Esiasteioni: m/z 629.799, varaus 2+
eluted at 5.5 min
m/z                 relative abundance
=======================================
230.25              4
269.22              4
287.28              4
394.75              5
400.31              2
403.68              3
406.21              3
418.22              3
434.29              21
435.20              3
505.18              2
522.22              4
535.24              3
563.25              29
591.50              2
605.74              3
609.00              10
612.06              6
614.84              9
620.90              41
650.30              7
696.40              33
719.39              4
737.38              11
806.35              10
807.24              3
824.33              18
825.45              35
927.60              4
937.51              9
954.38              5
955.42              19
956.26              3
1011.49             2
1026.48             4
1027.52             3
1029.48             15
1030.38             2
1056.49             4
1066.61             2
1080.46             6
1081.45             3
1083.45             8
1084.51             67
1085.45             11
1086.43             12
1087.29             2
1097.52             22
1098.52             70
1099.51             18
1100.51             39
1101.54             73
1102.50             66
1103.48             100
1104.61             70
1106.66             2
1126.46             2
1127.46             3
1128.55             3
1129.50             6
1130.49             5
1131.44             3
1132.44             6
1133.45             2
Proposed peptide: (tmtpro)-EESSSMER
Probability correct: 99%
Explained intensity: 37%
Backbone bonds with an ion: 7 of 7
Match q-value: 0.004
Species: Mus musculus
Observed mass: 1257.583 Da
Stretches of unproven order: none
Marked peaks:
| m/z | ion |
|---|---|
| 1084.51 | b7 |
| 620.90 | parent-H2O^2 |
| 825.45 | y7 |
| 696.40 | y6 |
| 563.25 | b2 |
| 434.29 | b1 |
| 955.42 | b6 |
| 824.33 | b5 |
| 1085.45 | b7 13C |
| 737.38 | b4 |
| 609.00 | y5 |
| 806.35 | b5-H2O |
| 937.51 | b6-H2O |
| 650.30 | b3 |
| 1056.49 | a7 |
| 719.39 | b4-H2O |
| 522.22 | y4 |
| 287.28 | y2-NH3 |
| 406.21 | a1 |
| 418.22 | y3-NH3 |
| 956.26 | b6 13C |
| 535.24 | a2 |
| 1066.61 | b7-H2O |
| 505.18 | y4-NH3 |

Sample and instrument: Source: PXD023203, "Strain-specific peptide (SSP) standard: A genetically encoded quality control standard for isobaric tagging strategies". Species: Mus musculus. Experimental condition: material: liver; mixed channels: liver from 8 mouse strains (129S1/SvImJ, A/J, C57BL/6J, CAST/EiJ, NOD/ShiLtJ, NZO/HlLtJ, PWK/PhJ, WSB/EiJ). Enzymatic digestion was performed using trypsin. Setup: Orbitrap Eclipse, CID. Fragments were measured at unit resolution, so match them within 0.5 m/z.